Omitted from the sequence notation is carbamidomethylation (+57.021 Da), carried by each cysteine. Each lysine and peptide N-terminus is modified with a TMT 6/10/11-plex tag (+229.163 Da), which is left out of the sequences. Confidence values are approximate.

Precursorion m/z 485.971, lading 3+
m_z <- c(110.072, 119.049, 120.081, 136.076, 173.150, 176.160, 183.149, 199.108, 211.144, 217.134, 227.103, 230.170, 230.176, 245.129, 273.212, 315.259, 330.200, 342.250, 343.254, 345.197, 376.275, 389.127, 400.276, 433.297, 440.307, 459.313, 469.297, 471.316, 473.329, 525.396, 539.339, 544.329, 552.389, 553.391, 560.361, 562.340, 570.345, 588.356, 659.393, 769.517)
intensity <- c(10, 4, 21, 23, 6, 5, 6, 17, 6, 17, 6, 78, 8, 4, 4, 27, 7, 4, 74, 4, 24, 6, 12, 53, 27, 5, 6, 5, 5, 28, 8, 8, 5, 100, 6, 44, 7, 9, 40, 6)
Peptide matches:
  LPIPFPEGK: 0.99
Chemical formula: C65[13C]8H116N12[15N]2O16 | Explained intensity: 80% | Cleavages seen: 7 of 8 | Order not shown by the fragments: P4-F5
Fragment matches:
- 120.081: imm(F)
- 183.149: int(PI-CO)
- 199.108: int(PE-CO)
- 211.144: int(PI)
- 217.134: int(PF-CO)
- 227.103: int(PE)
- 230.170: whole tag
- 245.129: int(PF)
- 315.259: a1
- 330.200: y4²⁺
- 343.254: b1
- 376.275: y1
- 433.297: y2
- 440.307: b2
- 525.396: a3
- 544.329: y3-H2O
- 553.391: b3
- 562.340: y3
- 659.393: y4

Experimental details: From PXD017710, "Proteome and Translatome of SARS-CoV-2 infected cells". The analysed material came from Homo sapiens. Conditions of this sample: run type: fraction series; material: cells; fraction: 7. Protease for the digest: trypsin. Setup: Q Exactive HF, HCD.